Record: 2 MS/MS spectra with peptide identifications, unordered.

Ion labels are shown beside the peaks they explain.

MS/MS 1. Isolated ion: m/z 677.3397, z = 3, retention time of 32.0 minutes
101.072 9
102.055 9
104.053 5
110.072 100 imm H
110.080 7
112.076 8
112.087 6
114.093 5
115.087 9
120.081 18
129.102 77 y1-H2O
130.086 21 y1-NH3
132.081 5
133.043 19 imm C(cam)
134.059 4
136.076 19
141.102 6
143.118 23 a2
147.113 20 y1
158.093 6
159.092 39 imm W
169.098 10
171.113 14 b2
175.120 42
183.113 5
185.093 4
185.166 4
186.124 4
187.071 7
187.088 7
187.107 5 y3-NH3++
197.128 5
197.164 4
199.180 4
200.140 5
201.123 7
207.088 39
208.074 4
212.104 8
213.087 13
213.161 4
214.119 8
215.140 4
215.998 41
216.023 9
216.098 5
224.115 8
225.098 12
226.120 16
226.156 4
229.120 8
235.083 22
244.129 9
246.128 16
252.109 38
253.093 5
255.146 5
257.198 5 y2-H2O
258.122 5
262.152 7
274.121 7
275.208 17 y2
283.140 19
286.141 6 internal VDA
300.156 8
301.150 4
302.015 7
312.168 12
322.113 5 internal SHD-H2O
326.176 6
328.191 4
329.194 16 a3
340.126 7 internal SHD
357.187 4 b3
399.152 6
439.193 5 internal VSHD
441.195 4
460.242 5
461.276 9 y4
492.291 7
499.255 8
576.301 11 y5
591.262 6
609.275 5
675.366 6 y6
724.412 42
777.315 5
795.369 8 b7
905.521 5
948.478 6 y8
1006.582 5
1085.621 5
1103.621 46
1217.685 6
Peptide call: VAWVSHDSTVC[+57.0215]LVDADKK (prob. 0.99)
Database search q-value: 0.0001

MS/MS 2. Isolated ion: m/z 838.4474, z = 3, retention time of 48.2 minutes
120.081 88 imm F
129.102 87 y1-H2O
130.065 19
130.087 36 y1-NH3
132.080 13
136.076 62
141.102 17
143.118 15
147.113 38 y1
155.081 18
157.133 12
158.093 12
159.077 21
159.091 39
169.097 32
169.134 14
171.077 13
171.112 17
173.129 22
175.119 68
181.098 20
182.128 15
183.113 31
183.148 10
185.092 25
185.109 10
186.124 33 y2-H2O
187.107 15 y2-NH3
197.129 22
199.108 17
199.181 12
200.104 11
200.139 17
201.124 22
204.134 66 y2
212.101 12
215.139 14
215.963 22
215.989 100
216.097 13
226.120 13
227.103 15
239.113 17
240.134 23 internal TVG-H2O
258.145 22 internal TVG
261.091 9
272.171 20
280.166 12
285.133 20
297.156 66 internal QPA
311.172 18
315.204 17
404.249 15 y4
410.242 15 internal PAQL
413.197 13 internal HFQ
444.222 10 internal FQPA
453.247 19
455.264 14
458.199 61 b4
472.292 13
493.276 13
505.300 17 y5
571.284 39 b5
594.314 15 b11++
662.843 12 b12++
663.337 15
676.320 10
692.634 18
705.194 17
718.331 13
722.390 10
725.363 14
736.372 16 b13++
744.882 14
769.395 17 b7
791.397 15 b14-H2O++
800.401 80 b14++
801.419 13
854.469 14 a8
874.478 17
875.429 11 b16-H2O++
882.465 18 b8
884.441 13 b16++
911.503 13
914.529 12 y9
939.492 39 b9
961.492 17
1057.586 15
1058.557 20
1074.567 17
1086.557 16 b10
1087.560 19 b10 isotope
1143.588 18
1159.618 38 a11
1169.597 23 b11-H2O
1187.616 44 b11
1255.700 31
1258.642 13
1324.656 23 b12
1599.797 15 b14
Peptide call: DRADLPTLGFTHFQPAQLTTVGK (prob. 0.99)
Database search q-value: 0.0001

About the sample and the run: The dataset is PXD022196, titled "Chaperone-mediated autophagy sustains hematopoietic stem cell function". The analysed material came from Mus musculus. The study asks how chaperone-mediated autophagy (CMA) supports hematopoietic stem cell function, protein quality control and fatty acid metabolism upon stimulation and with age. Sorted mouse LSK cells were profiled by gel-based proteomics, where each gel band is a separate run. Sorted LSK cells (500,000) were lysed in RIPA buffer and separated by SDS-PAGE (GeLC-MS). Gel bands were reduced, alkylated and trypsin digested, then analysed by nano-UHPLC-MS/MS on a Q Exactive HF in positive ion mode. Sample conditions: material: LSK cells (Lin- Sca-1+ c-Kit+ hematopoietic stem and progenitor cells); method: GeLC-MS/MS, Q Exactive HF, positive ion mode; fraction: gel band 04. Protein cleavage by trypsin.